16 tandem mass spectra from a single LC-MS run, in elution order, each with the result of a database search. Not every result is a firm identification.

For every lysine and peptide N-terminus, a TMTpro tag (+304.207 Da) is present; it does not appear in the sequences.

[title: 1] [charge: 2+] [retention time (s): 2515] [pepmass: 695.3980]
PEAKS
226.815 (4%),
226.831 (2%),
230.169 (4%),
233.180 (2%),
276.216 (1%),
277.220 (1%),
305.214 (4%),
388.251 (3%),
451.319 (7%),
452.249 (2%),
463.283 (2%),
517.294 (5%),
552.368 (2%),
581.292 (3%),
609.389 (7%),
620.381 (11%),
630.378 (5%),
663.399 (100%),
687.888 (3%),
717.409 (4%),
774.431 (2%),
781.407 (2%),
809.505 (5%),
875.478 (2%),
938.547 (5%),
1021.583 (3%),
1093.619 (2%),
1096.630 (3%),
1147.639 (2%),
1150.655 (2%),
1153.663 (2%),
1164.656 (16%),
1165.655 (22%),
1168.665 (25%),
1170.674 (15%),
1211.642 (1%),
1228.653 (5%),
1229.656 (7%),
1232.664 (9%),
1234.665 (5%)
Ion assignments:
m/z 305.214: intact tag
m/z 451.319: y1
m/z 452.249: b1
m/z 517.294: b2-CH4SO
m/z 552.368: y2
m/z 581.292: b2
m/z 609.389: y3
m/z 630.378: b3-CH4SO
m/z 663.399: parent-CH4SO^2
m/z 717.409: b4-CH4SO
m/z 774.431: b5-CH4SO
m/z 781.407: b4
m/z 809.505: y5
m/z 875.478: b6-CH4SO
m/z 938.547: y6
First choice: M[+15.9949]ELSGTK - 0.90
Chemical formula: C47[13C]14H106N10[15N]4O19S
Monoisotopic mass: 1388.7830 Da
Backbone bonds with an ion: 5 of 6
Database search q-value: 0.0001
Source protein: Large ribosomal subunit protein uL13 (rplM, Q6MQH5)

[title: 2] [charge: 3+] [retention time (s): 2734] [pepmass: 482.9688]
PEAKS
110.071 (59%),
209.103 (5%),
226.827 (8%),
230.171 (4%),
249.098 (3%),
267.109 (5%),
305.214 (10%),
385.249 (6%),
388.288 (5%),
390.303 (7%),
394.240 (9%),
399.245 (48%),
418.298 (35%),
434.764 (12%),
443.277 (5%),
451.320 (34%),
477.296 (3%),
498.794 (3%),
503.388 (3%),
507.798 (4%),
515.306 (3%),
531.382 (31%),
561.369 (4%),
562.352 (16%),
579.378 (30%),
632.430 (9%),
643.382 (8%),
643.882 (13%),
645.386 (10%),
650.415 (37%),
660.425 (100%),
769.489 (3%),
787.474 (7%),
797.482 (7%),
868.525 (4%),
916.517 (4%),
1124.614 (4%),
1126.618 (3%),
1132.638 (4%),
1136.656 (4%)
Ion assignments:
m/z 110.071: Imm-H
m/z 209.103: internal HA
m/z 249.098: internal EH-H2O
m/z 267.109: internal EH
m/z 305.214: intact tag
m/z 390.303: a1
m/z 394.240: y4^2
m/z 399.245: b4^2
m/z 418.298: b1
m/z 434.764: b5^2
m/z 451.320: y1
m/z 477.296: parent-NH3^3
m/z 498.794: b6^2
m/z 503.388: a2
m/z 515.306: y6^2
m/z 531.382: b2
m/z 561.369: y2-H2O
m/z 562.352: y2-NH3
m/z 579.378: y2
m/z 632.430: a3
m/z 650.415: y3
m/z 660.425: b3
m/z 769.489: a4
m/z 787.474: y4
m/z 797.482: b4
m/z 868.525: b5
m/z 916.517: y5
First choice: LIEHAQK - 0.99
Chemical formula: C53[13C]14H113N13[15N]4O17
Monoisotopic mass: 1445.8851 Da
Backbone bonds with an ion: 6 of 6
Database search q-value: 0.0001
Source protein: Methionine--tRNA ligase (metG, Q6MMA3)

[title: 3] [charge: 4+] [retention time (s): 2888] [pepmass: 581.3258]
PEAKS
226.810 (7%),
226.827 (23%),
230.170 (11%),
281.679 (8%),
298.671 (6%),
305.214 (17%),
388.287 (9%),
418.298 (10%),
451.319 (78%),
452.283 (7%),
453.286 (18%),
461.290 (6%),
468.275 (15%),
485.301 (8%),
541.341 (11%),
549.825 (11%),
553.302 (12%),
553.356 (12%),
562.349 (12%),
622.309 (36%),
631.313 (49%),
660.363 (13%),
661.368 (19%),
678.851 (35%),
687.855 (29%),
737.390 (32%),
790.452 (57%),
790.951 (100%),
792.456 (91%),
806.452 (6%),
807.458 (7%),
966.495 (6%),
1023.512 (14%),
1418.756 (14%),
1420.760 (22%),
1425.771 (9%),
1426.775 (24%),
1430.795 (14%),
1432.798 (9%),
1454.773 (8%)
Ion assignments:
m/z 281.679: y2-NH3^2
m/z 305.214: intact tag
m/z 451.319: y1
m/z 468.275: b1
m/z 562.349: y2-NH3
m/z 622.309: b10-H2O^2
m/z 631.313: b10^2
m/z 678.851: b11-H2O^2
m/z 687.855: b11^2
m/z 737.390: b12^2
m/z 966.495: b7
m/z 1023.512: b8
First choice: YQGGANAGHTLVVNGQK - 0.90
Chemical formula: C89[13C]14H166N26[15N]4O30
Monoisotopic mass: 2321.2737 Da
Backbone bonds with an ion: 7 of 16
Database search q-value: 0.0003
Source protein: Adenylosuccinate synthetase (purA, Q6MN06)

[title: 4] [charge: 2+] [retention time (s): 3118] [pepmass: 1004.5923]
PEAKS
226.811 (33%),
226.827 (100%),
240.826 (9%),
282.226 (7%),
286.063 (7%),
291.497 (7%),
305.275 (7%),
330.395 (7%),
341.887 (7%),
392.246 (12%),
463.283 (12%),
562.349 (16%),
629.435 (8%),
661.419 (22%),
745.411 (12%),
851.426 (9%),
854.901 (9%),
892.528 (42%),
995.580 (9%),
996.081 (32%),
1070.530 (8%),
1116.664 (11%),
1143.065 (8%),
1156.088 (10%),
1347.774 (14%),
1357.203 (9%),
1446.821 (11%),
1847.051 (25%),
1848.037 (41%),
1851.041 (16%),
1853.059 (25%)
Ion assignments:
m/z 392.246: b1
m/z 463.283: b2
m/z 562.349: b3
m/z 661.419: b4
m/z 892.528: y5
m/z 995.580: parent-H2O^2
m/z 996.081: parent-NH3^2
m/z 1116.664: b8
m/z 1347.774: y9
m/z 1446.821: y10
First choice: SAVVIQVDGNNRK - 0.90
Chemical formula: C74[13C]14H152N22[15N]4O26
Monoisotopic mass: 2007.1722 Da
Backbone bonds with an ion: 5 of 12
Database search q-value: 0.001
Source protein: Branched-chain amino acid ABC transporter, amino acid-binding protein (Bd3385, Q6MHZ9)

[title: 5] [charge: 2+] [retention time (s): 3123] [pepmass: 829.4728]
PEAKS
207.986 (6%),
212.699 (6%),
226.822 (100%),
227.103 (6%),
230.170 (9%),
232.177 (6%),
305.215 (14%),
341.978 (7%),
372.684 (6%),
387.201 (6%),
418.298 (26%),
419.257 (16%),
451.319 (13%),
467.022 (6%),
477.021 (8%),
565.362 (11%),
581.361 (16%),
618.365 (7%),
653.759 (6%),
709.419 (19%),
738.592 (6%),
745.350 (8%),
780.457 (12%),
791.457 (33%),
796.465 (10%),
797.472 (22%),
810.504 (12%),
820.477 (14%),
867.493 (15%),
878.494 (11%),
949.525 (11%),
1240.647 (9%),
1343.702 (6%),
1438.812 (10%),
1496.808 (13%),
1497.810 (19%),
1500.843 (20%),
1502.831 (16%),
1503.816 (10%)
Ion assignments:
m/z 305.215: intact tag
m/z 418.298: b1
m/z 451.319: y1
m/z 565.362: y3
m/z 581.361: b2
m/z 709.419: b3
m/z 780.457: b4
m/z 791.457: y5
m/z 867.493: b5
m/z 878.494: y6
m/z 949.525: y7
m/z 1240.647: y9
First choice: LYQASPEGGK - 0.99
Chemical formula: C62[13C]14H122N14[15N]4O22
Monoisotopic mass: 1656.9332 Da
Backbone bonds with an ion: 7 of 9
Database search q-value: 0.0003
Source protein: Putative outer membrane protein (Bd3059, Q6MIT9)

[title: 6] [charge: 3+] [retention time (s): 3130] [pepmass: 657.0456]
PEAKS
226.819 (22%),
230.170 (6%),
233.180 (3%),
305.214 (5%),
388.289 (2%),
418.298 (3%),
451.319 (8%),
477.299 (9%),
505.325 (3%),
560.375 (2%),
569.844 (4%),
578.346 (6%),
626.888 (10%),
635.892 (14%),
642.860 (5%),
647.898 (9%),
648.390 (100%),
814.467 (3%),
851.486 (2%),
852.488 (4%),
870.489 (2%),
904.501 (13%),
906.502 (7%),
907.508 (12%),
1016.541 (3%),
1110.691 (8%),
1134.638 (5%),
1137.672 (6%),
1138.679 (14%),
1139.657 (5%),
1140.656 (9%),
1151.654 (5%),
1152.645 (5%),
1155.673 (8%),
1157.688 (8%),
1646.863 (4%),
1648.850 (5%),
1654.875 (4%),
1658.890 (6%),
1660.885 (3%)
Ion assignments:
m/z 305.214: intact tag
m/z 451.319: y1
m/z 477.299: b3^2
m/z 578.346: b5^2
m/z 642.860: b6^2
m/z 814.467: y4
m/z 1016.541: y6
m/z 1137.672: b5-H2O
m/z 1155.673: b5
First choice: TKDAMEAYK - 0.90
Chemical formula: C69[13C]21H148N14[15N]6O25S
Monoisotopic mass: 1968.1172 Da
Backbone bonds with an ion: 4 of 8
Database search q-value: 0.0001
Source protein: Probable O-linked GlcNAc transferase (Bd3840, Q6MGT2)

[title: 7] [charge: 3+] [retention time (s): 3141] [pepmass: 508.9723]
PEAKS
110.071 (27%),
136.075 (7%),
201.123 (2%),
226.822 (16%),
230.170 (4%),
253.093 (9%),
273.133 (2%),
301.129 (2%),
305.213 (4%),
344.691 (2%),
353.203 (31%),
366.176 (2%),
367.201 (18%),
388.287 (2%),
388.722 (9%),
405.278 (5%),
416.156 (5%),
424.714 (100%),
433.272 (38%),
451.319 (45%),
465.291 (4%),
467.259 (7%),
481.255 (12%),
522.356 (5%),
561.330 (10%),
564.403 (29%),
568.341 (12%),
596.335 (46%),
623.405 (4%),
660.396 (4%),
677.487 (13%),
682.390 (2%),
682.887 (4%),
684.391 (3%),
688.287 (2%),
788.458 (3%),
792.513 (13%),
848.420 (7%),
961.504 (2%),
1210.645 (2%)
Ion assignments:
m/z 110.071: Imm-H
m/z 136.075: Imm-Y
m/z 253.093: internal HD
m/z 273.133: internal YH-CO
m/z 301.129: internal YH
m/z 305.213: intact tag
m/z 366.176: internal HDL
m/z 367.201: b3^2
m/z 405.278: a1
m/z 416.156: internal YHD
m/z 424.714: b4^2
m/z 433.272: b1
m/z 451.319: y1
m/z 465.291: y5^2
m/z 481.255: b5^2
m/z 564.403: y2
m/z 568.341: a2
m/z 596.335: b2
m/z 677.487: y3
m/z 792.513: y4
m/z 848.420: b4
m/z 961.504: b5
First choice: QYHDLIK - 0.99
Chemical formula: C58[13C]14H115N13[15N]4O18
Monoisotopic mass: 1523.8957 Da
Backbone bonds with an ion: 6 of 6
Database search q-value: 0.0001
Source protein: Thymidylate synthase (thyA, Q6MID2)
Probable second peptide in the scan: AQGVQLTAK, charge 3, m/z 508.65; its peaks: y2 522.356, b3 561.330, y3 623.405, b4 660.396, b5 788.458

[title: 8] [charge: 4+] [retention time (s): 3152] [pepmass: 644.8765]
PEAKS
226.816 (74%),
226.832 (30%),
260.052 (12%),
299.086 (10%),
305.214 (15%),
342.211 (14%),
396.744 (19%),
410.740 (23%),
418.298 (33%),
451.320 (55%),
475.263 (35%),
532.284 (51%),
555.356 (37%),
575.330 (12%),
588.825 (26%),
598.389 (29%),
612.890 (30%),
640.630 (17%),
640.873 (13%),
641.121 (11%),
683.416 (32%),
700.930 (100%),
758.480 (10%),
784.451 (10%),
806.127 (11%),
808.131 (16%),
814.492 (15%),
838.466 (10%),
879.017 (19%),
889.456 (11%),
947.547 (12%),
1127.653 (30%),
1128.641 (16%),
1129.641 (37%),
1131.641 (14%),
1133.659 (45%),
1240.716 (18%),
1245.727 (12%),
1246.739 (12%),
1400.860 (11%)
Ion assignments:
m/z 305.214: intact tag
m/z 342.211: b3^2
m/z 410.740: b4^2
m/z 418.298: b1
m/z 475.263: b5^2
m/z 532.284: b6^2
m/z 555.356: b2
m/z 588.825: b7^2
m/z 683.416: b3
m/z 700.930: y9^2
m/z 814.492: y11^2
m/z 879.017: y12^2
m/z 947.547: y13^2
m/z 1400.860: y9
First choice: IHQHENIPLKDIQQVR - 0.90
Chemical formula: C102[13C]14H192N30[15N]4O31
Monoisotopic mass: 2575.4844 Da
Backbone bonds with an ion: 7 of 15
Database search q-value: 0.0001
Source protein: Magnesium and cobalt transport protein (corA, Q6MP36)

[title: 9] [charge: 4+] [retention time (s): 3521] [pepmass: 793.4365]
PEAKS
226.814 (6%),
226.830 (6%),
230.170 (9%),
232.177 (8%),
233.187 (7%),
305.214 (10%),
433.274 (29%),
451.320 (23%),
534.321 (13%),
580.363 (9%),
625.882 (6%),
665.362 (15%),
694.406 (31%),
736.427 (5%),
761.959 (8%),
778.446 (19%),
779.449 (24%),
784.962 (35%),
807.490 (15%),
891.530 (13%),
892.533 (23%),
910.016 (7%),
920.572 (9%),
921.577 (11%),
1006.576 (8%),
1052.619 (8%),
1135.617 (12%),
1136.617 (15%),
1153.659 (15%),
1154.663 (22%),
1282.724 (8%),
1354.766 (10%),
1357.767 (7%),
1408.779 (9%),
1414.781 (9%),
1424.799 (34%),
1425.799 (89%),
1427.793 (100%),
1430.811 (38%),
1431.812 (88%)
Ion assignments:
m/z 305.214: intact tag
m/z 451.320: y1
m/z 625.882: b6^2
m/z 736.427: y6
m/z 779.449: b9-NH3^2
m/z 1135.617: b16-H2O^2
First choice: TIPDSKPQVQDPSTQGFGGGGGK - 0.60 / anything else - 0.40

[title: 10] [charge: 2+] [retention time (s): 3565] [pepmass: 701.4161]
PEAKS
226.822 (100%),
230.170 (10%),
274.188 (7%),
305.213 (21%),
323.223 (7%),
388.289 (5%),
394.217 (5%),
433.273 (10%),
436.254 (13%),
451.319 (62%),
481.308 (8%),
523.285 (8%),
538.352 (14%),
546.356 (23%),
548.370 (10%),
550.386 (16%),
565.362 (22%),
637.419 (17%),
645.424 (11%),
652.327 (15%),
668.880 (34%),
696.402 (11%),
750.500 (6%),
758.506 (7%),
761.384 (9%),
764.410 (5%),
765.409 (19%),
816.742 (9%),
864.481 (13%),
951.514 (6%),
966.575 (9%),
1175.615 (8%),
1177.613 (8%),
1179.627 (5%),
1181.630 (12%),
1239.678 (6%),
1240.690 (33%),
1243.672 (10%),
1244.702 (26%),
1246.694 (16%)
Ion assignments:
m/z 305.213: intact tag
m/z 436.254: b1
m/z 451.319: y1
m/z 523.285: b2
m/z 538.352: y2
m/z 637.419: y3
m/z 652.327: b3
m/z 750.500: y4
m/z 765.409: b4
m/z 864.481: b5
m/z 951.514: b6
m/z 966.575: y6
First choice: MSEIVSK - 0.95
Chemical formula: C49[13C]14H110N10[15N]4O18S
Monoisotopic mass: 1400.8194 Da
Backbone bonds with an ion: 6 of 6
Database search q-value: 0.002
Source protein: Threonine--tRNA ligase (thrS, Q6MML0)

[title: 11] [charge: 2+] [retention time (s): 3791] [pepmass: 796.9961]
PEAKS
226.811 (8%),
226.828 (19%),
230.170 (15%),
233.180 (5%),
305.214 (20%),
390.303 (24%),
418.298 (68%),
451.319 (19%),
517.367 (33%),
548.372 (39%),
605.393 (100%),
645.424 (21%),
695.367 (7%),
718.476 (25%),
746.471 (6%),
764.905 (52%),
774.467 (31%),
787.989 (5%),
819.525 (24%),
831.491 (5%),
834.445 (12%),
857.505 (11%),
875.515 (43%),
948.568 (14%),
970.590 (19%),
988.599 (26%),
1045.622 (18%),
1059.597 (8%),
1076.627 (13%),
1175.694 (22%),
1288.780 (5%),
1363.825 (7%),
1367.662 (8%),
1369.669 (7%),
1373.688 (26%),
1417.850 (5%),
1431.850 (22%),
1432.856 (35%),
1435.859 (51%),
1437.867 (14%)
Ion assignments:
m/z 305.214: intact tag
m/z 390.303: a1
m/z 418.298: b1
m/z 451.319: y1
m/z 517.367: b2
m/z 548.372: y2
m/z 605.393: y3
m/z 645.424: b3
m/z 718.476: y4
m/z 746.471: a4
m/z 774.467: b4
m/z 787.989: parent-H2O^2
m/z 819.525: y5
m/z 857.505: b5-H2O
m/z 875.515: b5
m/z 948.568: y6
m/z 970.590: b6-H2O
m/z 988.599: b6
m/z 1045.622: b7
m/z 1059.597: y7-NH3
m/z 1076.627: y7
m/z 1175.694: y8
First choice: IVQETIGPK - 0.99
Chemical formula: C60[13C]14H127N13[15N]4O20
Monoisotopic mass: 1591.9794 Da
Backbone bonds with an ion: 8 of 8
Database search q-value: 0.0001
Source protein: Uncharacterized protein (Bd3355, Q6MI24)

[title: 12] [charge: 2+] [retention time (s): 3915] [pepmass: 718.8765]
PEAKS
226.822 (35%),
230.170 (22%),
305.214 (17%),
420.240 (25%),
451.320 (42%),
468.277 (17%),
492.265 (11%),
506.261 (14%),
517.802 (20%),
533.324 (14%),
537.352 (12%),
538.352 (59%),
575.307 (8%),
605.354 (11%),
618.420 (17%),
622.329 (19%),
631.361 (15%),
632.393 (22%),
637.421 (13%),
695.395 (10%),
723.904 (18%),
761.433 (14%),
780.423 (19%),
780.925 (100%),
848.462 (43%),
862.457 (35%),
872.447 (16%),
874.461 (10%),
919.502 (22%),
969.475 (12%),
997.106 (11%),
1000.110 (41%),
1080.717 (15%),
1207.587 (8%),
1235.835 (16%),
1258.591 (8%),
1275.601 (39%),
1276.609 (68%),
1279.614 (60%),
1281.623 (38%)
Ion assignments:
m/z 305.214: intact tag
m/z 468.277: b1
m/z 622.329: y6
m/z 872.447: b5
m/z 969.475: y9
First choice: YFAEGIYGGR - 0.90
Chemical formula: C61[13C]7H98N14[15N]2O18
Monoisotopic mass: 1435.7421 Da
Backbone bonds with an ion: 3 of 9
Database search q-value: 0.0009
Source protein: Putative phosphoglycerol transferase (Bd1676, Q6MMF7)

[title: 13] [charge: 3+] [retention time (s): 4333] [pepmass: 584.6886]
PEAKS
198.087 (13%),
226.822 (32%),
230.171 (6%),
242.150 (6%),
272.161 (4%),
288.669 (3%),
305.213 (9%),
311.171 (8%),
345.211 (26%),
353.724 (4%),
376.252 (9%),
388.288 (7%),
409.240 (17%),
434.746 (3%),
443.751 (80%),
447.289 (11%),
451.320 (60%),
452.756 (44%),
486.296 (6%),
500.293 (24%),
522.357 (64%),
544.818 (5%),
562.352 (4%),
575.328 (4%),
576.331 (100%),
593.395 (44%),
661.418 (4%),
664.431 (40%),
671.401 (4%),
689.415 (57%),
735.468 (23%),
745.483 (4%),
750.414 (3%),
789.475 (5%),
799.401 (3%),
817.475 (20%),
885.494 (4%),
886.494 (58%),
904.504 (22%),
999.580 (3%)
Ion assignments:
m/z 242.150: internal LQ
m/z 272.161: internal SLA
m/z 305.213: intact tag
m/z 376.252: b1
m/z 447.289: b2
m/z 451.320: y1
m/z 522.357: y2
m/z 576.331: b3
m/z 593.395: y3
m/z 661.418: a4
m/z 664.431: y4
m/z 671.401: b4-H2O
m/z 689.415: b4
m/z 735.468: y5
m/z 789.475: a5
m/z 817.475: b5
m/z 886.494: b6-H2O
m/z 904.504: b6
m/z 999.580: b7-H2O
First choice: AAELQSLAAAAK - 0.99
Chemical formula: C65[13C]14H136N16[15N]4O23
Monoisotopic mass: 1751.0438 Da
Backbone bonds with an ion: 11 of 11
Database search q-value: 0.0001
Source protein: LysR-family regulatory protein (Bd1127, Q6MNV3)

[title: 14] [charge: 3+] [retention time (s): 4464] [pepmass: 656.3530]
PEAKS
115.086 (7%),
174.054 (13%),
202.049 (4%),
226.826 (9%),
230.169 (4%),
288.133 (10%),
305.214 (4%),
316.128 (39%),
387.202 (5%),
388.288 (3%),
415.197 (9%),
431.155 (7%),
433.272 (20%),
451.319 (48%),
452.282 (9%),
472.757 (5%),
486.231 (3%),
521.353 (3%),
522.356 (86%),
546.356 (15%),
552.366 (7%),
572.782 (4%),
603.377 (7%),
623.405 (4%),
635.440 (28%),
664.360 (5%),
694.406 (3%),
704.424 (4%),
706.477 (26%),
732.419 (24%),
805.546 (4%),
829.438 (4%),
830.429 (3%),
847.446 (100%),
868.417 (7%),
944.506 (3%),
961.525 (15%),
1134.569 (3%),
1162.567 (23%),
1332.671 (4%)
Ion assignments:
m/z 305.214: intact tag
m/z 451.319: y1
m/z 452.282: b1
m/z 552.366: y2
m/z 623.405: y3
m/z 664.360: b3
m/z 868.417: b5
First choice: FPDM[+15.9949]GVFTEATK - 0.90
Chemical formula: C77[13C]14H141N15[15N]4O26S
Monoisotopic mass: 1966.0367 Da
Backbone bonds with an ion: 6 of 11
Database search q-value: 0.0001
Source protein: D-alanine--D-alanine ligase (ddl, Q6MQ94)

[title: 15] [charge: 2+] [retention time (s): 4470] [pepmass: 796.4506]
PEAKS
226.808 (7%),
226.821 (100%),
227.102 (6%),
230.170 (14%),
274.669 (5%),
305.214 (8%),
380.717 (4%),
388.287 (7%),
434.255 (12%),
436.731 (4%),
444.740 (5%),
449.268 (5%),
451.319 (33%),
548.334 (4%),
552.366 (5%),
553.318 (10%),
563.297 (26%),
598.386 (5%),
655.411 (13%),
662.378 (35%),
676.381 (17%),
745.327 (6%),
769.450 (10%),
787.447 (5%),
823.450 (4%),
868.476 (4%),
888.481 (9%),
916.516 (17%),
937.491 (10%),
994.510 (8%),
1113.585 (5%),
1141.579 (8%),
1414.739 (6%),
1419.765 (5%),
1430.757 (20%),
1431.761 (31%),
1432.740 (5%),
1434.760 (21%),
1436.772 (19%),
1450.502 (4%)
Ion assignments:
m/z 305.214: intact tag
m/z 434.255: b1
m/z 451.319: y1
m/z 563.297: b2
m/z 598.386: y2
m/z 655.411: y3
m/z 676.381: b3
m/z 769.450: y4
m/z 787.447: parent-H2O^2
m/z 823.450: b4
m/z 916.516: y5
m/z 937.491: b5
m/z 994.510: b6
m/z 1113.585: a7
m/z 1141.579: b7
First choice: EEIFNGFK - 0.99
Chemical formula: C62[13C]14H116N12[15N]4O20
Monoisotopic mass: 1590.8903 Da
Backbone bonds with an ion: 7 of 7
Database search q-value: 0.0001
Source protein: Uncharacterized protein (Bd0147, Q6MRE0)

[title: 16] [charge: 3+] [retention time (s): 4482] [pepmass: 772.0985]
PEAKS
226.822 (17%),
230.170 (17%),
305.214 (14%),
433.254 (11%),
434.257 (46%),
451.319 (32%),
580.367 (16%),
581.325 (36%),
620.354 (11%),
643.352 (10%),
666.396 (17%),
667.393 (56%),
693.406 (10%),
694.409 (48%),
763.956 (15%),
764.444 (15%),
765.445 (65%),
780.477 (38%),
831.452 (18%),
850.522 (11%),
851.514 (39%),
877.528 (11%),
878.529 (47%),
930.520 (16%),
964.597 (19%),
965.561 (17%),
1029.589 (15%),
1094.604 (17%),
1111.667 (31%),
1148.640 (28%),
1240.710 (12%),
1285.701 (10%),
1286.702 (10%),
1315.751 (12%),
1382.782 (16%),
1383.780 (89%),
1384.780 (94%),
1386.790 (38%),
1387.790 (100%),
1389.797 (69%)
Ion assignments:
m/z 305.214: intact tag
m/z 620.354: b3
m/z 643.352: y12^2
m/z 831.452: b6
m/z 930.520: b7
m/z 1029.589: b8
m/z 1148.640: y11
m/z 1285.701: y12
m/z 1286.702: y12 M+1
m/z 1384.780: y13
First choice: VESPGGVVHGYGLAASQLLR - 0.90
Chemical formula: C97[13C]7H169N27[15N]2O30
Monoisotopic mass: 2313.2766 Da
Backbone bonds with an ion: 5 of 19
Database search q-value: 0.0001
Source protein: SohB protein, peptidase U7 family (sohB, Q6ML34)

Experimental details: The sample material stems from Bdellovibrio bacteriovorus HD100. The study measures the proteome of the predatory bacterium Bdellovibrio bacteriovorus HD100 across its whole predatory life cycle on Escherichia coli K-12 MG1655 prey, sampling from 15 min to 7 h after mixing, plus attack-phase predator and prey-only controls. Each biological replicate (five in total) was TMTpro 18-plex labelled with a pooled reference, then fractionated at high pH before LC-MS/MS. Sample details: strain: HD100 and K-12 MG1655; material: cell pellet; genotype: wild type; medium: Ca/HEPES buffer. The sample was digested using trypsin. MS/MS acquired on Orbitrap Fusion Lumos.